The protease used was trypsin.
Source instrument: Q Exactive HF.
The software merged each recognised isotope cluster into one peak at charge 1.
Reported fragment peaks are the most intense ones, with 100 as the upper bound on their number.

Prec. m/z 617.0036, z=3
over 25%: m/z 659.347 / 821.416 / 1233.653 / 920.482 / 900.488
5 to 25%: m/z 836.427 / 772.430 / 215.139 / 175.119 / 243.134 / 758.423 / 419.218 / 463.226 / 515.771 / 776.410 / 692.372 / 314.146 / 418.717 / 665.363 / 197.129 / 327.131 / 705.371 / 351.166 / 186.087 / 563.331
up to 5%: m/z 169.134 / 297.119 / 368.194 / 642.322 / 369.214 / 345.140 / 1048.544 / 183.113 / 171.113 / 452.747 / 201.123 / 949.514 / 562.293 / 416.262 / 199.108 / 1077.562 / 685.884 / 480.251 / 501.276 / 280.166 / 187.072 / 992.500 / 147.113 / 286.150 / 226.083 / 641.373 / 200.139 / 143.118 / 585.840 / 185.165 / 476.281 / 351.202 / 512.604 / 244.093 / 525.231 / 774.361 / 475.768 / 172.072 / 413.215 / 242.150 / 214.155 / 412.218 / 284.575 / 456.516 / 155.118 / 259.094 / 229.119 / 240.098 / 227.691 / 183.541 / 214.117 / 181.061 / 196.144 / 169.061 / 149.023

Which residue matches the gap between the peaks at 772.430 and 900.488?
The spacing of 128.058 matches glutamine (Q), whose residue mass is 128.059.

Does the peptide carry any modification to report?
Negative.

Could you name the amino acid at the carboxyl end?
Residue: arginine (R).

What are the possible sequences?
#1 TPVAPAQNGIQLPVSNSR | high, 99%

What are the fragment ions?
  659.347 y6
  900.488 y8
  836.427 b9
  772.430 y7
  175.119 y1
  463.226 y4
  776.410 y15++
  692.372 y13++
  314.146 internal AQN
  665.363 b7
  197.129 internal PV
  169.134 internal PV-CO
  368.194 internal APAQ
  642.322 y6-NH3
  369.214 b4
  171.113 a2
  949.514 b10
  562.293 y5
  199.108 b2
  1077.562 b11
  280.166 b3-H2O
  351.202 b4-H2O
  172.072 internal NG
  413.215 internal QNGI
  242.150 internal IQ
  214.155 internal IQ-CO

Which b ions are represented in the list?
b2, b4, b7, b9, b10 and b11.

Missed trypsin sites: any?
No missed sites.

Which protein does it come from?
Tubulin--tyrosine ligase (Ttl, P38585), residues 107 to 124.